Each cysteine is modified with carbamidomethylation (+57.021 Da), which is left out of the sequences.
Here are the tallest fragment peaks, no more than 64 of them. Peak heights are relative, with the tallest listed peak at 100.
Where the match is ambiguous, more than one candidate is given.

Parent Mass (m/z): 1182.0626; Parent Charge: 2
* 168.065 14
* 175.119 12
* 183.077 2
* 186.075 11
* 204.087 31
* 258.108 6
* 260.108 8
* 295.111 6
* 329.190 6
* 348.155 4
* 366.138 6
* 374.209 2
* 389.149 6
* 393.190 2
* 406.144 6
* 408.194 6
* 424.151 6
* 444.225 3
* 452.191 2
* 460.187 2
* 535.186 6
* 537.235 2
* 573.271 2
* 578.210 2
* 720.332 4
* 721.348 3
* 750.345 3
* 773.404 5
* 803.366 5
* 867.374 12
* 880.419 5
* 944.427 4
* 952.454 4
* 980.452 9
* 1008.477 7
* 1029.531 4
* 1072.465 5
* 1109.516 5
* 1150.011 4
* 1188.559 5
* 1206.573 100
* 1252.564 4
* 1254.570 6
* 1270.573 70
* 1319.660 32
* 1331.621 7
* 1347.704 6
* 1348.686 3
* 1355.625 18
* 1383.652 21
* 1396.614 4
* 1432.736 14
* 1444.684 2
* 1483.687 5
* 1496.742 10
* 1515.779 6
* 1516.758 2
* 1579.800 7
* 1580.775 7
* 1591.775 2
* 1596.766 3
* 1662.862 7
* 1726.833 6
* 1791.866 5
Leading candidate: LAMQEFM(ox)ILPTGASSFTEAM(ox)R
Confidence: firm
Modified residues: oxidation on M7 and oxidation on M20
Calculated mass: 2362.1007 Da
Precursor error: +4.2 ppm
Matched intensity: 62%
Backbone bonds with an ion: 11 of 20
Source protein: Enolase (DPMN_159151, A0A9D4IQG2)
Observed mass: 2362.111 Da
Ion assignments: [(175.119, "y1"), (374.209, "int. M(ox)IL"), (389.149, "int. MQE"), (393.190, "y3"), (406.144, "int. EFM(ox)-H2O"), (408.194, "int. FM(ox)I"), (424.151, "int. EFM(ox)"), (444.225, "b4"), (460.187, "int. AMQE"), (537.235, "int. EFM(ox)I"), (573.271, "b5"), (720.332, "b6"), (867.374, "b7"), (880.419, "y8-CH4SO"), (944.427, "y8"), (980.452, "b8"), (1008.477, "y10-CH4SO"), (1072.465, "y10"), (1109.516, "y11-CH4SO"), (1206.573, "y12-CH4SO"), (1252.564, "y12-H2O"), (1270.573, "y12"), (1319.660, "y13-CH4SO"), (1331.621, "b12-NH3"), (1348.686, "b12"), (1383.652, "y13"), (1432.736, "y14-CH4SO"), (1496.742, "y14")]

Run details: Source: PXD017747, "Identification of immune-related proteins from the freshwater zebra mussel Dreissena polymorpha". Organism(s): Dreissena polymorpha. The digesting enzyme was trypsin. The mass spectrometer was Q Exactive HF.